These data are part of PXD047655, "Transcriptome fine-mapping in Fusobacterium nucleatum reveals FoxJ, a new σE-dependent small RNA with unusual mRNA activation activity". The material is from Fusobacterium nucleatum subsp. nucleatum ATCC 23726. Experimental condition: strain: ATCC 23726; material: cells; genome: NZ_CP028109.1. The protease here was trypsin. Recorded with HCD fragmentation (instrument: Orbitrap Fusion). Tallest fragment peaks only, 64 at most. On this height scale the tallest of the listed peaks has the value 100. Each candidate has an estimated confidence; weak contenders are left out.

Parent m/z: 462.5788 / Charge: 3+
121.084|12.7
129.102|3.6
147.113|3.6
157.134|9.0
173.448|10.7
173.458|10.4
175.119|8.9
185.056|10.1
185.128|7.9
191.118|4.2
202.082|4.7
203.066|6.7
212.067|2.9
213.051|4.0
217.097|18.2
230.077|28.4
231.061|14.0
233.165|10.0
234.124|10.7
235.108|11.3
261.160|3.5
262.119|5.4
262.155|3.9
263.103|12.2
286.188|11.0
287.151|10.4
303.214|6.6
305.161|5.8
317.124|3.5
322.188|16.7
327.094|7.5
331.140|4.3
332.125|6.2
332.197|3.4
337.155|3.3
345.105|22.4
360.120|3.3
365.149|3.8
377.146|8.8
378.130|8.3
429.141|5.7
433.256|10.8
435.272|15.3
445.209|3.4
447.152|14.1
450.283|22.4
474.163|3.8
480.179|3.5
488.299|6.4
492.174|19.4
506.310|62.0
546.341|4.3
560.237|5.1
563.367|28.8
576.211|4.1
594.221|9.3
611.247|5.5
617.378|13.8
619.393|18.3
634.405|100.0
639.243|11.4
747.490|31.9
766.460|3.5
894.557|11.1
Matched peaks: 129.102 = y1-H2O | 147.113 = y1 | 157.134 = internal-IA-CO | 185.128 = internal-IA | 202.082 = internal-DN-CO | 203.066 = internal-DD-CO | 230.077 = internal-DN | 231.061 = internal-DD | 233.165 = internal-FI-CO | 234.124 = internal-NF-CO | 235.108 = a2 | 261.160 = internal-FI | 262.119 = internal-NF | 263.103 = b2 | 286.188 = y2-NH3 | 303.214 = y2 | 332.197 = internal-FIA | 345.105 = internal-DDN | 360.120 = b3-H2O | 377.146 = internal-DNF | 378.130 = b3 | 433.256 = y3-NH3 | 450.283 = y3 | 474.163 = b4-H2O | 488.299 = internal-ALFR | 492.174 = b4 | 546.341 = y4-NH3 | 563.367 = y4 | 611.247 = a5 | 617.378 = y5-NH3 | 634.405 = y5 | 639.243 = b5 | 747.490 = y6 | 894.557 = y7
Candidate sequences:
#1 FDDNFIALFRK, 99%
Modifications: none
Formula: C66H96N16O17
Precursor mass error: +0.5 ppm
Matched intensity: 61%
Backbone bonds with an ion: 9 of 10
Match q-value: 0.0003
From protein: D-galactose/methyl-galactoside binding periplasmic protein MglB (mglB, D5RD12)
Measured neutral mass: 1384.715 Da
Order taken from the database: F1-D2